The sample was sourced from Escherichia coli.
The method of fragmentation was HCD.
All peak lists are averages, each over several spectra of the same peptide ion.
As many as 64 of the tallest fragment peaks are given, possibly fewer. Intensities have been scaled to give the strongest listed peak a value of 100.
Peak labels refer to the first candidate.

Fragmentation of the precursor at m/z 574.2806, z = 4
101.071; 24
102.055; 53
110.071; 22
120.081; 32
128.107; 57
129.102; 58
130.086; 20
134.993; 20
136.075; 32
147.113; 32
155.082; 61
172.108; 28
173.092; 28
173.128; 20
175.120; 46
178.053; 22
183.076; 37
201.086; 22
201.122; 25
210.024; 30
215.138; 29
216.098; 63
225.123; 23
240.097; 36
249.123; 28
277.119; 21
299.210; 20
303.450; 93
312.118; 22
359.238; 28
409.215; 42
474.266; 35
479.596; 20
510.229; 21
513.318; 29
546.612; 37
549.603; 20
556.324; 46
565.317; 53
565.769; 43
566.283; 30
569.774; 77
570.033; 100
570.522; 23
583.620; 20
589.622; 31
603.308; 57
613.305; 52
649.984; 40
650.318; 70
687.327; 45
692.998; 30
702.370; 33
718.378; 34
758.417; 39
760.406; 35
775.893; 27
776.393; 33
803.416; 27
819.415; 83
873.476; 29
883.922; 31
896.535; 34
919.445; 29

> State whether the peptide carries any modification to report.
No, none to report.

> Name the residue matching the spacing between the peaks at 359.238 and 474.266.
They sit 115.028 apart, and that matches aspartate (D) (residue mass 115.027).

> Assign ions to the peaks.
| m/z | ion |
|---|---|
| 101.07 | a1 |
| 102.06 | immonium E |
| 120.08 | immonium F |
| 172.11 | a2 |
| 175.12 | y1 |
| 183.08 | b2-NH3 |
| 312.12 | b3-NH3 |
| 359.24 | y3 |
| 474.27 | y4 |
| 510.23 | b5-H2O |
| 546.61 | y14³⁺ |
| 569.77 | precursor-H2O⁴⁺ |
| 570.03 | precursor-NH3⁴⁺ |
| 589.62 | y15³⁺ |
| 603.31 | y5 |
| 613.31 | y16³⁺ |
| 702.37 | y6 |
| 718.38 | y12²⁺ |
| 775.89 | y13²⁺ |
| 776.39 | y13²⁺ 13C |
| 803.42 | y7 |
| 819.42 | y14²⁺ |
| 883.92 | y15²⁺ |
| 919.45 | y16²⁺ |

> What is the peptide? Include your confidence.
QAEQAESDSNRKFTVEDAIR [secure, 99%]

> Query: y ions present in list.
y1, y3, y4, y5, y6, y7, y12, y13, y14, y15 and y16.

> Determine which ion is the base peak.
The m/z 570.033 peak is precursor-NH3⁴⁺, meaning the whole peptide after loss of ammonia.

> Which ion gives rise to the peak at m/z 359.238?
The signal at m/z 359.238 corresponds to y3, namely the last 3 residues (AIR), charge 1+.